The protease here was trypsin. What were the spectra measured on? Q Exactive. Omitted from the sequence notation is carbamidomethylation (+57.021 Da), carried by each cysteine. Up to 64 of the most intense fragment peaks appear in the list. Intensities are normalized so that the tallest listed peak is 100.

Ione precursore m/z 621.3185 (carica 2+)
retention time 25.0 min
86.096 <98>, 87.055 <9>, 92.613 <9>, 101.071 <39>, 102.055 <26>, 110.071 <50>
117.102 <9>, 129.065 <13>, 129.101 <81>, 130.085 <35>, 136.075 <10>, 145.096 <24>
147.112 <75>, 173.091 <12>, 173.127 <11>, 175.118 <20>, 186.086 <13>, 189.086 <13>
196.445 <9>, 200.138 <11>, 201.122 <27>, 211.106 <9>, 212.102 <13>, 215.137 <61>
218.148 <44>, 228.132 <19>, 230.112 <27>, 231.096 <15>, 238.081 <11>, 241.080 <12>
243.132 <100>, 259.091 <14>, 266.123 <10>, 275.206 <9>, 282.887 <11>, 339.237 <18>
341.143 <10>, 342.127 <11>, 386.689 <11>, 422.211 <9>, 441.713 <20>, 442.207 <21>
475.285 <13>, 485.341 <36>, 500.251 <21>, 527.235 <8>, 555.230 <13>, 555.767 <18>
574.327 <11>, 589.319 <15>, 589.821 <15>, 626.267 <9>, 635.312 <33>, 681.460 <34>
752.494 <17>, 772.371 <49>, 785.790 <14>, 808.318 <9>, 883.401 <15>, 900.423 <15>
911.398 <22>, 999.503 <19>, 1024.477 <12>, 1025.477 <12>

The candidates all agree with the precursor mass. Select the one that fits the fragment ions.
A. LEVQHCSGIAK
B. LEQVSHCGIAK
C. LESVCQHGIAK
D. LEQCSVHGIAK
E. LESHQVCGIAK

Candidate A, LEVQHCSGIAK.

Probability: 99%
Matched peaks:
| m/z | ion |
|---|---|
| 86.096 | immonium L/I |
| 101.071 | immonium Q |
| 102.055 | immonium E |
| 110.071 | immonium H |
| 129.101 | y1-H2O |
| 130.085 | y1-NH3 |
| 147.112 | y1 |
| 200.138 | y2-H2O |
| 201.122 | y2-NH3 |
| 215.137 | a2 |
| 218.148 | y2 |
| 228.132 | int. VQ |
| 243.132 | b2 |
| 266.123 | int. QH |
| 386.689 | y7++ |
| 441.713 | y8-H2O++ |
| 442.207 | y8-NH3++ |
| 475.285 | y5 |
| 500.251 | y9++ |
| 555.767 | y10-H2O++ |
| 635.312 | y6 |
| 772.371 | y7 |
| 883.401 | y8-NH3 |
| 900.423 | y8 |
| 911.398 | b8 |
| 999.503 | y9 |
| 1024.477 | b9 |
| 1025.477 | b9 isotope |